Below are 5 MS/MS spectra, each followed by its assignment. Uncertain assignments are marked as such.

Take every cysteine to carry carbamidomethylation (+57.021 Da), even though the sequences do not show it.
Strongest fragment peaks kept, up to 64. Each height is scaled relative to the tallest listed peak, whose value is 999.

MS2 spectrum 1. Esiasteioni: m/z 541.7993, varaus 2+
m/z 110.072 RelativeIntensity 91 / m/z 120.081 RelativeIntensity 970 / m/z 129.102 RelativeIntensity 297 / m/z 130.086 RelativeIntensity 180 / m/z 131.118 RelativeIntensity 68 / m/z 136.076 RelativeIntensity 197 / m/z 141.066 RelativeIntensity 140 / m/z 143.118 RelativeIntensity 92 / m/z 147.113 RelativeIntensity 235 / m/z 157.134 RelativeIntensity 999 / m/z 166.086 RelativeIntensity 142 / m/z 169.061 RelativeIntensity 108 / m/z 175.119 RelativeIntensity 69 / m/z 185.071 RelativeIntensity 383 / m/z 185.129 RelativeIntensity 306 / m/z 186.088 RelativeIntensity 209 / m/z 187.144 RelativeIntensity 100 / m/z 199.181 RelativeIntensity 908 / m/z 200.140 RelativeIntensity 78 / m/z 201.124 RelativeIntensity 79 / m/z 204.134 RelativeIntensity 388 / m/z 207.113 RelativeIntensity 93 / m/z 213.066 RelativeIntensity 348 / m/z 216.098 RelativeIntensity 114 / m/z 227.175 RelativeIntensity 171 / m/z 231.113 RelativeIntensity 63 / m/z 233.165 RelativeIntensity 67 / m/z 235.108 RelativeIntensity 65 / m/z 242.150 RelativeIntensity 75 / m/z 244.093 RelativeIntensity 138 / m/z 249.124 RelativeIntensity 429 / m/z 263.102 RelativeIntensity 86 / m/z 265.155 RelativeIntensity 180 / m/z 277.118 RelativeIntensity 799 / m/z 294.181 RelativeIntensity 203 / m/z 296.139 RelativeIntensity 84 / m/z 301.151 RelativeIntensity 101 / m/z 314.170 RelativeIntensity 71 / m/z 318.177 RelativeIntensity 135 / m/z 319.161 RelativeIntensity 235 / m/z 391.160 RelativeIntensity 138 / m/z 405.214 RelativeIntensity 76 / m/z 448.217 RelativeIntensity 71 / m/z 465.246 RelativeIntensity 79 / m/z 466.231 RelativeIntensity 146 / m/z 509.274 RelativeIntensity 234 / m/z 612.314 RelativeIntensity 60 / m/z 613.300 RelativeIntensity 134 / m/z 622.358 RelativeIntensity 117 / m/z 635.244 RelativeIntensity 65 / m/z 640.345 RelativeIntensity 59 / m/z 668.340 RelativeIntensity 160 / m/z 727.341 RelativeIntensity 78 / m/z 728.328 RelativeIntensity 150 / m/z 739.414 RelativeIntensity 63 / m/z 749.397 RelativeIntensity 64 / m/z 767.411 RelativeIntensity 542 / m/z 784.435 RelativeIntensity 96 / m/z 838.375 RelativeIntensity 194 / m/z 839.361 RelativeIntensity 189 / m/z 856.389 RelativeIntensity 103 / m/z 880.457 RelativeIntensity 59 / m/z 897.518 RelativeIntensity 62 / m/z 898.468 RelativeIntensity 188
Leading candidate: AIEFLSQFK
Estimated probability: 0.85
Organism: Spodoptera frugiperda
Observed mass: 1081.584 Da
What each peak is: 120.08 imm(F); 129.10 y1-H2O; 130.09 y1-NH3; 147.11 y1; 157.13 a2; 185.13 b2; 294.18 y2; 314.17 b3; 405.21 y3-NH3; 509.27 y4; 622.36 y5; 880.46 y7-H2O; 898.47 y7

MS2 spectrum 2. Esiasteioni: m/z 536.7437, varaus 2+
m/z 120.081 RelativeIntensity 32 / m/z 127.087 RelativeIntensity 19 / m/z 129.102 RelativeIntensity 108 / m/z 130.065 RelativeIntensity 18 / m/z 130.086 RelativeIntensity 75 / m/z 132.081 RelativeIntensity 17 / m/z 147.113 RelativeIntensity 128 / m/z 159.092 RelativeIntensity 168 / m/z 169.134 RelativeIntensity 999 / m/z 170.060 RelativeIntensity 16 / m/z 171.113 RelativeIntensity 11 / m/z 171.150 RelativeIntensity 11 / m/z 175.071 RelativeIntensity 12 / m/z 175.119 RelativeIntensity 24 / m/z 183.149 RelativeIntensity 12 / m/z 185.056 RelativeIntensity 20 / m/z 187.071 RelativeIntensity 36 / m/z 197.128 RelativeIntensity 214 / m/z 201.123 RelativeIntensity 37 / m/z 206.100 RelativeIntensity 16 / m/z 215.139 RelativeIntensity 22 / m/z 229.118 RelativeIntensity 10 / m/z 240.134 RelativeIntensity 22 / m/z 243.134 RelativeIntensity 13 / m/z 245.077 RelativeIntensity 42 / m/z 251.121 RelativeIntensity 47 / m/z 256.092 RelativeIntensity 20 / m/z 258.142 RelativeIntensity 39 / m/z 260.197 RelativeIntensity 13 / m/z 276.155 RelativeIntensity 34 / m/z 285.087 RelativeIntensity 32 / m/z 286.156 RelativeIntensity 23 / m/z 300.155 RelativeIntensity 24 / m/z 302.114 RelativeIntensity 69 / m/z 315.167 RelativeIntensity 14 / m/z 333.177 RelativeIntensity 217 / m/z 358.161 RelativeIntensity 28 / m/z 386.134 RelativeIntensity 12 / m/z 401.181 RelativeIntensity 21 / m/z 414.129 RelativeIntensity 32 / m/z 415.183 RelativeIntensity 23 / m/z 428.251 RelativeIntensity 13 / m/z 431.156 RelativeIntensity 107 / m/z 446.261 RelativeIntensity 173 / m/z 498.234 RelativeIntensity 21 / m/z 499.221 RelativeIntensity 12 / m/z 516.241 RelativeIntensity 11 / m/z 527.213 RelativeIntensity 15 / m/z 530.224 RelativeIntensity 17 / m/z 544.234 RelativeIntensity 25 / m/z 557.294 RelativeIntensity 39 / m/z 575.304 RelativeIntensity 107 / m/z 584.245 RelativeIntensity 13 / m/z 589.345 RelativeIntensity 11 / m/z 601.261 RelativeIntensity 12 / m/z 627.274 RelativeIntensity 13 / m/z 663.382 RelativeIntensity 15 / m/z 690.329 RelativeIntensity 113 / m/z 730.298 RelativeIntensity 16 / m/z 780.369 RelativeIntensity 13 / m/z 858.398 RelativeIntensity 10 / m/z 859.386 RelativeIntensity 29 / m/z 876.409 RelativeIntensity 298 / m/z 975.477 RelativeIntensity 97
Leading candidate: ERDEHMQK
Estimated probability: 0.40
Not ruled out: HCEAEGIEK (prob. 0.10)
Observed mass: 1071.473 Da
What each peak is (first sequence): 129.10 y1-H2O; 130.09 y1-NH3; 147.11 y1; 258.14 y2-NH3; 286.16 b2; 401.18 b3; 530.22 b4

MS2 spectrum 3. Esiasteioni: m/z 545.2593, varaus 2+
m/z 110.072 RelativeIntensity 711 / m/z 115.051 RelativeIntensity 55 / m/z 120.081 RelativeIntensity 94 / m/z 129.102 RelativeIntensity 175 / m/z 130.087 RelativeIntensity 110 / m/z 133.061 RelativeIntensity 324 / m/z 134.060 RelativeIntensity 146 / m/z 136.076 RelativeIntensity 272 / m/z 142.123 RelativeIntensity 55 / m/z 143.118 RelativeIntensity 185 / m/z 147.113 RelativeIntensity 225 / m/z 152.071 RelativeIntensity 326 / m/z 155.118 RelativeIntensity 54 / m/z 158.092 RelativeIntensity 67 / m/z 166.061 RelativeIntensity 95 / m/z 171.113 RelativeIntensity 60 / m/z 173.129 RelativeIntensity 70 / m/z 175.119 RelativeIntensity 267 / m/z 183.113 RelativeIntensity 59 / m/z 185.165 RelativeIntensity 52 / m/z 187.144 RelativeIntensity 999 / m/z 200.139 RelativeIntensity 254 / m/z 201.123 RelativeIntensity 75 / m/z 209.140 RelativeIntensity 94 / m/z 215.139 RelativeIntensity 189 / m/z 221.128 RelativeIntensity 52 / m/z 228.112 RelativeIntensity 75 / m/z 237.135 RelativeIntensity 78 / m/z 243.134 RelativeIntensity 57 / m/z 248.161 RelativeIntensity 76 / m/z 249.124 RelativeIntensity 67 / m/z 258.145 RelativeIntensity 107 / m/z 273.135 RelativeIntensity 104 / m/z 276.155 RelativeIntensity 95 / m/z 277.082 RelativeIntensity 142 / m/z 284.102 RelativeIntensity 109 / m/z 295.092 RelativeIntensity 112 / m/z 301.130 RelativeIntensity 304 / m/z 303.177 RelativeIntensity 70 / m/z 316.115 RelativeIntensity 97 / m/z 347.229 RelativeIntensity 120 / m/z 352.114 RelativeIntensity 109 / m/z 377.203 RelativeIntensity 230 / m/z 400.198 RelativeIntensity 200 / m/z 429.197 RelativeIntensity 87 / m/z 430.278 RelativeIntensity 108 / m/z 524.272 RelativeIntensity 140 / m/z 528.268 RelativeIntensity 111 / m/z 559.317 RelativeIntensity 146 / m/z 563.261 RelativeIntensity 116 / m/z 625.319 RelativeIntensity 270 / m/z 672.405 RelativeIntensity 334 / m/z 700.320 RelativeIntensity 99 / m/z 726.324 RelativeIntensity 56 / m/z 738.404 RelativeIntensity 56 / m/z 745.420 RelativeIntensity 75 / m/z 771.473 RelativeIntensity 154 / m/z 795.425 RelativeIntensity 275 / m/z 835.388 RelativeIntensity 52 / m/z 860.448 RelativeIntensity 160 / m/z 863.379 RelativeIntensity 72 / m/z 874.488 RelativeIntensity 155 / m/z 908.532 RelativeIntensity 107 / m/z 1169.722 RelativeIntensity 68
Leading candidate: unidentified
Observed mass: 1088.504 Da

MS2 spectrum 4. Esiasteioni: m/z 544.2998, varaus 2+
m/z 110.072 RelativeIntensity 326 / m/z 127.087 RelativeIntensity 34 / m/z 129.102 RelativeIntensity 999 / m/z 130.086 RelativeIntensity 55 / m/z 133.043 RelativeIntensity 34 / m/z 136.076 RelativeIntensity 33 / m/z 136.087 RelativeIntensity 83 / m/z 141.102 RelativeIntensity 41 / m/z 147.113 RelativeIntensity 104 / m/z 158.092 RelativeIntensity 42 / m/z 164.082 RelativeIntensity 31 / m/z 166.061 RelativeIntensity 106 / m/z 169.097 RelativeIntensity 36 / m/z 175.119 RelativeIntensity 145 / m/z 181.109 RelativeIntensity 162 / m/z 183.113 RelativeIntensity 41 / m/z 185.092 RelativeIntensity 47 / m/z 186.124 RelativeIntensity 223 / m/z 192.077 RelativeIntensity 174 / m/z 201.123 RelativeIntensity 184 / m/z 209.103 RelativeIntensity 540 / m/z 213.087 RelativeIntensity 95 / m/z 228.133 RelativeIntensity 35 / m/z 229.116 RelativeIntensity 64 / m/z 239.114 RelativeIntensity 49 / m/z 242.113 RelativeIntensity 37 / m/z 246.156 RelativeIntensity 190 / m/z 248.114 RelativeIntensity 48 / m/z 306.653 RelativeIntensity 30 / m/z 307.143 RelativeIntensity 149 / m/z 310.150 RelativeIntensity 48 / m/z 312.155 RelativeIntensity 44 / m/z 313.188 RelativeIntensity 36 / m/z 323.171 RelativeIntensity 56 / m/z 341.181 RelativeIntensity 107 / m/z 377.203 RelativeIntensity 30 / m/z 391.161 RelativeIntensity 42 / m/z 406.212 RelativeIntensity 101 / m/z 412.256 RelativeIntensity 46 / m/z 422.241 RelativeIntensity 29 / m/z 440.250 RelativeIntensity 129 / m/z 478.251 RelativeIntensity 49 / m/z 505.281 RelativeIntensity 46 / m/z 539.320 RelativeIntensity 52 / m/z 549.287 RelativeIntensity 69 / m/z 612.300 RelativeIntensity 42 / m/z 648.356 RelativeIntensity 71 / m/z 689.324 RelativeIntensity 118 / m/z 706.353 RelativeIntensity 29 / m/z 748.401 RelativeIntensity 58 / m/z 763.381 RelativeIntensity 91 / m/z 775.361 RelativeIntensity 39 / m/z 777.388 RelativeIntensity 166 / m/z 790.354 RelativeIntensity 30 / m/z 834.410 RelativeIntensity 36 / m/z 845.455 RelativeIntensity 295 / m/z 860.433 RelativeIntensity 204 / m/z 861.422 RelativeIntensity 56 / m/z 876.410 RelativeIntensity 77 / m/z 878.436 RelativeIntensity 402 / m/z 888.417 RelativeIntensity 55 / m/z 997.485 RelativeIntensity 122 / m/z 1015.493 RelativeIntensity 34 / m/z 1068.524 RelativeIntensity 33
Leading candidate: unassigned
Observed mass: 1086.585 Da

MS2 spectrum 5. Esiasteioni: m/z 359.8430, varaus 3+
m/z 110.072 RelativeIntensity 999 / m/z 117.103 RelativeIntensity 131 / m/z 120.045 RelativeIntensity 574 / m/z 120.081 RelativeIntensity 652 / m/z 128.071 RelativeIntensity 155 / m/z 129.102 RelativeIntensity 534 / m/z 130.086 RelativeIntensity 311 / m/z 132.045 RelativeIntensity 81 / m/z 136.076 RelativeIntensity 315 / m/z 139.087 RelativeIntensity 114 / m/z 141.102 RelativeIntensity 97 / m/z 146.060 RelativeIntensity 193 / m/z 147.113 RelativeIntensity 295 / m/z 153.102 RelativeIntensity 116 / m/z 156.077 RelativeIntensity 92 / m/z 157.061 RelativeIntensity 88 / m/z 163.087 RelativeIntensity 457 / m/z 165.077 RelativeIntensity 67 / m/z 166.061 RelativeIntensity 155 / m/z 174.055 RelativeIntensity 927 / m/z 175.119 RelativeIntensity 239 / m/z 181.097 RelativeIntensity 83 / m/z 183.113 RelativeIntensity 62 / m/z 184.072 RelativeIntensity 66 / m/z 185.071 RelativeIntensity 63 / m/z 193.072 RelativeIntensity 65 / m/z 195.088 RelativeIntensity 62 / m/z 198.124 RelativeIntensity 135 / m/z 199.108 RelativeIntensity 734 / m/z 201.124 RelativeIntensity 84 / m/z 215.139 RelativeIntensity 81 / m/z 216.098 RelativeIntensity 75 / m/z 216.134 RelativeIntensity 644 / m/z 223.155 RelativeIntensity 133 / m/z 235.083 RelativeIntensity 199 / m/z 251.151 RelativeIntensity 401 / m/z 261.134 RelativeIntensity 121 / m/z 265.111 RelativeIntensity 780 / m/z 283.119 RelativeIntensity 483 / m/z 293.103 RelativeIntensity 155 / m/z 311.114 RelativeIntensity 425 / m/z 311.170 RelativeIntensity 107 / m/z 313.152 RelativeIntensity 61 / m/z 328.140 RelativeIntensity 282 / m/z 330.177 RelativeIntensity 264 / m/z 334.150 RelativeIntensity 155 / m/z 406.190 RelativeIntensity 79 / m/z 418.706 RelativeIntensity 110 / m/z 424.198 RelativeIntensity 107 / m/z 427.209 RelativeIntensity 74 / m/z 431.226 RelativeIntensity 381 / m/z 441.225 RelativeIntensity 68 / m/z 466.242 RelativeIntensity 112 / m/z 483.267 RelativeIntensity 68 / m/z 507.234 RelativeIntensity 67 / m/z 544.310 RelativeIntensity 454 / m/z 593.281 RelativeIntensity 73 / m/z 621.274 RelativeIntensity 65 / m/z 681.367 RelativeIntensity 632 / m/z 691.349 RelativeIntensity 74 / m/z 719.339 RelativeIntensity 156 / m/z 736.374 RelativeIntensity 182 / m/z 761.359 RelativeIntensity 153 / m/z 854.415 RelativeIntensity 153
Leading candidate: none found
Observed mass: 1076.507 Da

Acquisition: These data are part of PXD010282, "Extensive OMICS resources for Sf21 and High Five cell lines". Organisms in this study: Spodoptera frugiperda and Trichoplusia ni. Conditions of this sample: strain: Sf21; material: cells; extract: tryptic peptides, high pH reversed-phase prefractionated; method: MaxQuant Andromeda peak list, HCD FTMS. Cleaved with trypsin. Note that fragments of known charge are reported as if singly charged.